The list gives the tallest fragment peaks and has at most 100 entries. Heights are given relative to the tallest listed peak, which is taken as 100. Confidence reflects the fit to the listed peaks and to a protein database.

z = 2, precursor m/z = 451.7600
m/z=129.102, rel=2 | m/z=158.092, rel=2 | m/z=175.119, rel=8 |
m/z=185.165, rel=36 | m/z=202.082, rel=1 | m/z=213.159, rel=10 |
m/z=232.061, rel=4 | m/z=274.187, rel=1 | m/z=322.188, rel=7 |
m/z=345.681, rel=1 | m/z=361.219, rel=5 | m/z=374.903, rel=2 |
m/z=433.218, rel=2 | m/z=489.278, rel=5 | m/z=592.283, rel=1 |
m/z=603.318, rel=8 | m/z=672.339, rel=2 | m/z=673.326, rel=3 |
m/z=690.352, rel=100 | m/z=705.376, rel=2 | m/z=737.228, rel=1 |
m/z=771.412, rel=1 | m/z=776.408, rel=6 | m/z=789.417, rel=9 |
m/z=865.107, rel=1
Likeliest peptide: LVSNQSVR
Confidence: fairly high
Runners-up: none
Formula: C37H67N13O13 | Calculated mass: 901.4981 Da | Mass error: +8.1 ppm | Cleavages seen: 7 of 7 | Taxon: Homo sapiens | Neutral mass: 901.505 Da | Order not shown by the fragments: none
Peak annotations: 158.092 is y1-NH3+; 175.119 is y1+; 185.165 is a2+; 202.082 is internal-SN; 213.159 is b2+; 274.187 is y2+; 345.681 is y6++; 361.219 is y3+; 489.278 is y4+; 603.318 is y5+; 672.339 is y6-H2O+; 673.326 is y6-NH3+; 690.352 is y6+; 771.412 is y7-H2O+; 789.417 is y7+

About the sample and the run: The sample originates from Homo sapiens. Ions fragmented via HCD.